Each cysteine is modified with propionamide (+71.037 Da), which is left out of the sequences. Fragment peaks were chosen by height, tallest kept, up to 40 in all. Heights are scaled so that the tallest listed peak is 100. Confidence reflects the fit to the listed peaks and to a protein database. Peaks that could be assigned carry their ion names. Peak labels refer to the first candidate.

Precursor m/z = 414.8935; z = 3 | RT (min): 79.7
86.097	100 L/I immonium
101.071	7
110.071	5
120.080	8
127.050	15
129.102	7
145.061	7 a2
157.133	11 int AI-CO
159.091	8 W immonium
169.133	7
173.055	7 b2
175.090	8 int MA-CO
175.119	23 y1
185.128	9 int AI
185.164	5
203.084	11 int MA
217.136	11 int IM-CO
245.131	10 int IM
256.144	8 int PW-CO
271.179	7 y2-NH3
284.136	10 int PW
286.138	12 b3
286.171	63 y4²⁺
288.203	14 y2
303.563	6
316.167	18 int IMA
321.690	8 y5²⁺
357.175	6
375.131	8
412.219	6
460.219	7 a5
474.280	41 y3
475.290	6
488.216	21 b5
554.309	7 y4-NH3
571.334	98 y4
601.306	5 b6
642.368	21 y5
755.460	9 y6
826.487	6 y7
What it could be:
#1 GDIMAIAPWIR - secure
Molecular formula: C57H91N15O14S | Calculated monoisotopic mass: 1241.6591 Da | Error: -0.3 ppm | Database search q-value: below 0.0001 | Protein match: Solute carrier family 23 member 1 (SLC23A1, A0AAA9TVF2) | Location: 337-347

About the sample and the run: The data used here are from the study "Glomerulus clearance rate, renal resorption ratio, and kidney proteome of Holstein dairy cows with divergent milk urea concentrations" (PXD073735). The sample originates from Bos taurus. Sample details: strain: German Holstein; material: kidney cortex and medulla; medium: total mixed ration, 15% crude protein. Protease used: trypsin. Instrument for these spectra: Q Exactive HF.